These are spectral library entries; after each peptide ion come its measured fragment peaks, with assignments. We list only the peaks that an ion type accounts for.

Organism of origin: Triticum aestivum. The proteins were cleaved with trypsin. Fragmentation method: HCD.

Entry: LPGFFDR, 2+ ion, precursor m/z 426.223
112.087 2 [imm R-17]
120.081 22 [imm F]
127.087 6 [int PG-28]
155.082 20 [int PG]
158.092 3 [y1-17]
175.119 28 [y1]
177.103 3 [int GF-28]
183.150 9 [a2]
205.098 3 [int GF]
211.145 4 [b2]
263.104 1 [int FD]
273.120 3 [y2-17]
290.146 3 [y2]
292.645 1 [y4^2]
302.151 6 [int PGF]
369.683 44 [y6^2]
420.190 5 [y3-17]
437.215 12 [y3]
564.245 3 [int PGFFD]
567.256 2 [y4-17]
584.284 21 [y4]
641.305 100 [y5]
721.334 2 [y6-17]
738.359 31 [y6]
Match probability: 99%

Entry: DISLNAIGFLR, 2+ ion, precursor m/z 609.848
120.081 61 [imm F]
143.119 16 [int IG-28]
157.134 13 [int AI-28]
158.094 7 [y1-17]
171.113 14 [int IG]
175.119 26 [y1]
185.129 15 [int AI]
186.088 6 [int NA]
200.142 6 [int LN-28]
201.124 100 [a2]
228.135 8 [int LN]
229.119 24 [b2]
288.204 6 [y2]
298.141 21 [b3-18]
315.168 5 [int SLN]
316.154 11 [b3]
386.203 5 [int SLNA]
492.294 26 [y4]
605.379 22 [y5]
676.415 18 [y6]
773.433 6 [y7-17]
790.461 48 [y7]
903.544 15 [y8]
973.548 5 [y9-17]
990.574 51 [y9]
Match probability: 99%